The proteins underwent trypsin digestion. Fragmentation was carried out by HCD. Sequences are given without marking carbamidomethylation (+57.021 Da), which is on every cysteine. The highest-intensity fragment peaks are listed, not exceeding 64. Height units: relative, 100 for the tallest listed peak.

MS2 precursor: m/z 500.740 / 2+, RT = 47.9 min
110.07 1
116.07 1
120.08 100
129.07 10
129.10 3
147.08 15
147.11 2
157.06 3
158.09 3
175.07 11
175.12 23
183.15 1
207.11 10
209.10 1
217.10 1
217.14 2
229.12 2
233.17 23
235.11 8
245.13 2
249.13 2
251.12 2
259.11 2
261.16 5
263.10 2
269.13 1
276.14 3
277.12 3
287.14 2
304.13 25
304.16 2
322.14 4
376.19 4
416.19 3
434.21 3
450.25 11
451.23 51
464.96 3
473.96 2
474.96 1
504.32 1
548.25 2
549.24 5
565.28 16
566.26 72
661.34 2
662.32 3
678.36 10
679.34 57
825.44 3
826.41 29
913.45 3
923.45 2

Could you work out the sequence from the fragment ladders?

Precursor at m/z 500.740 and 2+, hence neutral mass 999.465 Da.

y ladder, read from the C-terminal end, beginning with water plus a proton (19.018):
y1 175.12: +156.10 = R
y2 304.16: +129.04 = maybe E
y3 451.23: +147.07 = F
y4 566.26: +115.03 = D
y5 679.34: +113.08 = L/I
y6 826.41: +147.07 = F
Subtracting the last y ion from MH+: 174.06 = maybe S + S

b ladder (N-terminus first), start = proton (1.007):
b2 175.07: +174.06 = maybe S + S
b3 322.14: +147.07 = F

These singly charged ions give only part of the sequence: [174.06 Da]FLDF[129.04 Da]R. Any L could be I.

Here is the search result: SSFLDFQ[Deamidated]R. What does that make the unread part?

Gap 174.06 -> SS (174.064)
Gap 129.04 -> Q[Deamidated] (129.043)
The peptide's calculated mass is 999.466 Da.

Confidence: 99%
Peaks accounted for:
120.08: imm F
147.08: a2
157.06: b2-H2O
158.09: y1-NH3
175.07: b2
175.12: y1
207.11: internal SF-CO
217.10: internal SF-H2O
229.12: internal LD
233.17: internal FL-CO
235.11: internal SF
249.13: internal FQ[Deamidated]-CO
261.16: internal FL
263.10: internal DF
277.12: internal FQ[Deamidated]
287.14: y2-NH3
304.13: b3-H2O
304.16: y2
322.14: b3
376.19: internal FLD
434.21: y3-NH3
451.23: y3
548.25: y4-H2O
549.24: y4-NH3
566.26: y4
662.32: y5-NH3
679.34: y5
826.41: y6